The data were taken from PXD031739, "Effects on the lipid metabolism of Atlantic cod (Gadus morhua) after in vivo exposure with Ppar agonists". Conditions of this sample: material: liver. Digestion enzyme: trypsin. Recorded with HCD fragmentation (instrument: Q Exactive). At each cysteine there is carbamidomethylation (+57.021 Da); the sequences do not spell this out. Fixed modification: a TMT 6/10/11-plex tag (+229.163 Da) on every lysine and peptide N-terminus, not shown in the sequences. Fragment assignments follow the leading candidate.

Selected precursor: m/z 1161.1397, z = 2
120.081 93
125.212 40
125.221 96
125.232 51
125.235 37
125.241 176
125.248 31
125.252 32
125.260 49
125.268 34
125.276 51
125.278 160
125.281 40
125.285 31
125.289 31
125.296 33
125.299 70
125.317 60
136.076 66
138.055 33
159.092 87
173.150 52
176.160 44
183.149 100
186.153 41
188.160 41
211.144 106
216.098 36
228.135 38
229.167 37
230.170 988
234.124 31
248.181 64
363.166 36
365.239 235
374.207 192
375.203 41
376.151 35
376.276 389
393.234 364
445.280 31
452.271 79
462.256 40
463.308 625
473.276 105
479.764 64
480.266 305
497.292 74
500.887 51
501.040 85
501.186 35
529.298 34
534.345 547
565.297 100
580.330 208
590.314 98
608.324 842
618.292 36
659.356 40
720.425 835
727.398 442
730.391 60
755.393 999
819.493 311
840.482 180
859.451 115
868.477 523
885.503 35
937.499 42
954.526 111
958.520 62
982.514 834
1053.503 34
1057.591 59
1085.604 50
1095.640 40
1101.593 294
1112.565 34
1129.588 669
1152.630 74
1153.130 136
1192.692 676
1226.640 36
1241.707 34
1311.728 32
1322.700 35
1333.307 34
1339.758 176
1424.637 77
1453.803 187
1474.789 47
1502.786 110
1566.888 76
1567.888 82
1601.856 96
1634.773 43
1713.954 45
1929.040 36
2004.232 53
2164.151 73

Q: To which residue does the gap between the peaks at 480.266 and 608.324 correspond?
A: Gap 128.058: glutamine (Q), residue mass 128.059.

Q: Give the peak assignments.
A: imm F at 120.081 | imm Y at 136.076 | imm W at 159.092 | PI-CO internal at 183.149 | PI internal at 211.144 | SQ internal at 216.098 | IN internal at 228.135 | cleaved tag at 230.170 | SQF internal at 363.166 | a1 at 365.239 | PIY internal at 374.207 | FIN internal at 375.203 | y1 at 376.276 | b1 at 393.234 | a2 at 452.271 | b2-H2O at 462.256 | y2 at 463.308 | PIYV internal at 473.276 | b2 at 480.266 | y3 at 534.345 | a3 at 580.330 | b3-H2O at 590.314 | b3 at 608.324 | PIYVW internal at 659.356 | y4 at 720.425 | y10^2+ at 727.398 | PIYVWA internal at 730.391 | b4 at 755.393 | y5 at 819.493 | a5 at 840.482 | b5 at 868.477 | a6 at 954.526 | b6 at 982.514 | y7 at 1095.640 | a7 at 1101.593 | b7-NH3 at 1112.565 | b7 at 1129.588 | prec-NH3^2+ at 1152.630 | prec-NH3^2+ isotope at 1153.130 | y8 at 1192.692 | b8 at 1226.640 | b9-NH3 at 1322.700 | y9 at 1339.758 | y10 at 1453.803 | a10 at 1474.789 | b10 at 1502.786 | y11 at 1566.888 | y11 isotope at 1567.888 | b11 at 1601.856 | y12 at 1713.954 | y14 at 1929.040

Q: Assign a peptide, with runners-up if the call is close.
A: YSQFINFPIYVWASK, probability 0.99

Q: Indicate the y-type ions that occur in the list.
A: y1, y2, y3, y4, y5, y7, y8, y9, y10, y11, y12 and y14.

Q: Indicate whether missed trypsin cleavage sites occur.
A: No missed sites.

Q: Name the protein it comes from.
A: Endoplasmin-like (LOC115550943, A0A8C5C777), residues 304 to 318.